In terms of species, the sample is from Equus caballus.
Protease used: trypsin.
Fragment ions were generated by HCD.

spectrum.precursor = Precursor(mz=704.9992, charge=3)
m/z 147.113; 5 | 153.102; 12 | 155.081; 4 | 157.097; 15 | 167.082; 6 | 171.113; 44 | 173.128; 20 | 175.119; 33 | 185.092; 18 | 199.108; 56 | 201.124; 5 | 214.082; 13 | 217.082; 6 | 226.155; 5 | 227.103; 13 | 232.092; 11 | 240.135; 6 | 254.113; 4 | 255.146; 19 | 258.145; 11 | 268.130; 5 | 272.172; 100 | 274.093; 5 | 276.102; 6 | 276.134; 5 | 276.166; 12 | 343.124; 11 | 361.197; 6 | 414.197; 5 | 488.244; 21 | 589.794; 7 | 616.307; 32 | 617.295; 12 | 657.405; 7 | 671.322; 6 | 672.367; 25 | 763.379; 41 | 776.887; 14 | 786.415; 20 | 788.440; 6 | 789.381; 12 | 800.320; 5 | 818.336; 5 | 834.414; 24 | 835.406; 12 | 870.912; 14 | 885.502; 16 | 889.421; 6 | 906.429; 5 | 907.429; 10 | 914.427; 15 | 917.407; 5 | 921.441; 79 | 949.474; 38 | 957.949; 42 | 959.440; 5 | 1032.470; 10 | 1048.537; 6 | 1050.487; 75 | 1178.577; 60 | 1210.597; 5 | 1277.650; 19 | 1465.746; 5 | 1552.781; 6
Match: TPSSGMSSTVKESAFQSEPR (secure, 99%)
Elemental formula: C87H141N25O34S
Monoisotopic mass: 2111.9793 Da
Error: -1.7 ppm
Cleavages seen: 16 of 19
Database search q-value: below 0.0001
Source protein: Ubiquitin protein ligase E3 component n-recognin 4 (UBR4, A0A3Q2GTB7)
Protein positions: 1730-1749
Observed mass: 2111.976 Da
Order taken from the database: G5-M6, S8-T9, S17-E18
Peak assignments:
- 157.097: internal PS-CO
- 167.082: internal PS-H2O
- 171.113: a2
- 173.128: internal TV-CO
- 175.119: y1
- 185.092: internal PS
- 199.108: b2
- 201.124: internal TV
- 214.082: internal SSG-H2O
- 217.082: internal ES
- 227.103: internal EP
- 232.092: internal SSG
- 255.146: y2-NH3
- 258.145: a3
- 268.130: b3-H2O
- 272.172: y2
- 276.102: internal SGM
- 276.134: internal FQ
- 488.244: y4
- 589.794: y10++
- 616.307: y5
- 671.322: y19+++
- 763.379: y6
- 776.887: y14++
- 818.336: b9-H2O
- 834.414: y7
- 870.912: y16++
- 914.427: y17++
- 917.407: b10-H2O
- 921.441: y8
- 957.949: y18++
- 1032.470: y9-H2O
- 1050.487: y9
- 1178.577: y10
- 1277.650: y11
- 1465.746: y13
- 1552.781: y14